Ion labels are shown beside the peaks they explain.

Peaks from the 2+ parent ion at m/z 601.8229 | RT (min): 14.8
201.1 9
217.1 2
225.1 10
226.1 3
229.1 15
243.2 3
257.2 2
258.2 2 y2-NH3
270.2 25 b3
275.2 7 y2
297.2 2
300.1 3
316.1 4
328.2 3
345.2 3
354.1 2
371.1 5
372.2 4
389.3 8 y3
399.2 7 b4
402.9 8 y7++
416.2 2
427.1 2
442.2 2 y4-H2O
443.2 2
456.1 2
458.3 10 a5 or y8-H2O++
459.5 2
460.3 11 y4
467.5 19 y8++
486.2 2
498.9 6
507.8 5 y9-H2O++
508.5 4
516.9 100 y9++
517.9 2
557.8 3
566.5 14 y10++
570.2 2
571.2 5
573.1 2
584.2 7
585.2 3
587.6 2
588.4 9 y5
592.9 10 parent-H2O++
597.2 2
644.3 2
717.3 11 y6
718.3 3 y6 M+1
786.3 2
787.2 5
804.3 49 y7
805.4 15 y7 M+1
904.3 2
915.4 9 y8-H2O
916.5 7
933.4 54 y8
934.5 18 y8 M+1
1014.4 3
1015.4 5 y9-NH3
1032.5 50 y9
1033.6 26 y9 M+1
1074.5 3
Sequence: AVVESEQANKK
Est. probability: 0.99
Formula: C50H87N15O19; Precursor error: +0.8 ppm; From protein: Small ribosomal subunit protein bS1 homolog (ypfD, P38494); Position in protein: 168-178; Order not shown by the fragments: none

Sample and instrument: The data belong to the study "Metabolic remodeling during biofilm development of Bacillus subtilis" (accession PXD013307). The sample was obtained from Bacillus subtilis subsp. subtilis NCIB 3610 = ATCC 6051 = DSM 10. Sample conditions: strain: NCIB 3610; material: pellicle biofilm cells; time: 32 h. Digestion enzyme: trypsin. Frag. method: HCD. Fragments were measured at unit resolution, so match them within 0.5 m/z.